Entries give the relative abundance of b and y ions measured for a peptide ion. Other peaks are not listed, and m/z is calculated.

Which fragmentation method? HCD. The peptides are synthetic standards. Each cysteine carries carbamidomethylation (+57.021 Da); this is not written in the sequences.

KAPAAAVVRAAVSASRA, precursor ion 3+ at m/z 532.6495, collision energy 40
```text
200.14 5 (b_2)
491.26 4 (y_5)
494.29 3 (y_10^2)
543.82 8 (y_11^2)
579.34 21 (y_12^2)
590.33 3 (y_6)
614.86 49 (y_13^2)
650.38 53 (y_14^2)
661.36 3 (y_7)
698.90 100 (y_15^2)
732.40 5 (y_8)
734.42 32 (y_16^2)
```

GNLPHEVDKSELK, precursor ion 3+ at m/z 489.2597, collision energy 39
```text
147.11 50 (y_1)
172.07 100 (b_2)
260.20 44 (y_2)
285.16 6 (b_3)
302.69 2 (y_5^2)
360.20 2 (y_6^2)
389.24 6 (y_3)
474.26 4 (y_8^2)
476.27 27 (y_4)
495.75 1 (b_9^2)
519.27 1 (b_5)
542.79 63 (y_9^2)
591.31 28 (y_10^2)
604.37 18 (y_5)
719.39 13 (y_6)
818.46 17 (y_7)
862.41 2 (b_8)
947.50 27 (y_8)
1084.56 7 (y_9)
```

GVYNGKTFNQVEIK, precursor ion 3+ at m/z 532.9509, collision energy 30
```text
147.11 89 (y_1)
157.10 45 (b_2)
260.20 58 (y_2)
320.16 21 (b_3)
389.24 21 (y_3)
488.31 26 (y_4)
553.81 13 (y_9^2)
555.27 8 (b_10^2)
582.32 58 (y_10^2)
616.37 13 (y_5)
639.35 100 (y_11^2)
720.88 74 (y_12^2)
730.41 29 (y_6)
877.48 21 (y_7)
978.53 58 (y_8)
1163.64 11 (y_10)
```

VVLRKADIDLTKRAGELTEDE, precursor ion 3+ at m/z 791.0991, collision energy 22
```text
148.06 55 (y_1)
263.09 50 (y_2)
493.18 23 (y_4)
505.80 14 (b_9^2)
606.26 23 (y_5)
676.92 18 (b_12^2)
681.35 86 (y_12^2)
754.97 27 (b_13^2)
782.49 55 (b_7)
795.40 100 (y_14^2)
883.52 32 (b_16^2)
940.06 55 (b_17^2)
952.48 14 (y_17^2)
990.58 41 (b_18^2)
1010.60 32 (b_9)
1055.10 64 (b_19^2)
1112.62 23 (b_20^2)
```

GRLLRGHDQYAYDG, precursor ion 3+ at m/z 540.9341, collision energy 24
```text
191.07 28 (y_2)
354.13 9 (y_3)
395.74 1 (b_7^2)
453.26 10 (b_8^2)
517.29 14 (b_9^2)
598.82 26 (b_10^2)
634.34 100 (b_11^2)
715.87 63 (b_12^2)
773.38 6 (b_13^2)
```

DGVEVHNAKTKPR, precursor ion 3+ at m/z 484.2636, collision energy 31
```text
173.06 9 (b_2)
175.12 4 (y_1)
251.16 2 (y_4^2)
272.12 11 (b_3)
272.17 7 (y_2)
315.21 1 (y_5^2)
401.17 5 (b_4)
407.75 9 (y_7^2)
476.28 50 (y_8^2)
501.31 14 (y_4)
525.81 40 (y_9^2)
590.33 100 (y_10^2)
629.41 5 (y_5)
639.87 14 (y_11^2)
668.38 5 (y_12^2)
700.45 6 (y_6)
814.49 10 (y_7)
951.55 2 (y_8)
```

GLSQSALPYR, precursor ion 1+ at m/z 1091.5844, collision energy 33
```text
171.11 14 (b_2)
175.12 80 (y_1)
258.14 11 (b_3)
338.18 2 (y_2)
386.20 11 (b_4)
435.24 100 (y_3)
473.24 14 (b_5)
544.27 43 (b_6)
548.32 27 (y_4)
619.36 25 (y_5)
657.36 18 (b_7)
706.39 18 (y_6)
834.45 9 (y_7)
917.47 2 (b_9)
921.48 7 (y_8)
1034.56 2 (y_9)
```

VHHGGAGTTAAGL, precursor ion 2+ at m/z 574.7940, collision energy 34
```text
132.10 52 (y_1)
189.12 100 (y_2)
237.13 21 (b_2)
260.16 25 (y_3)
331.20 8 (y_4)
359.17 21 (b_8^2)
374.19 27 (b_3)
409.70 68 (b_9^2)
431.21 23 (b_4)
445.22 89 (b_10^2)
480.74 27 (b_11^2)
509.25 18 (b_12^2)
559.27 17 (b_6)
616.30 10 (b_7)
717.34 14 (b_8)
818.39 18 (b_9)
889.43 44 (b_10)
960.46 31 (b_11)
1017.49 27 (b_12)
```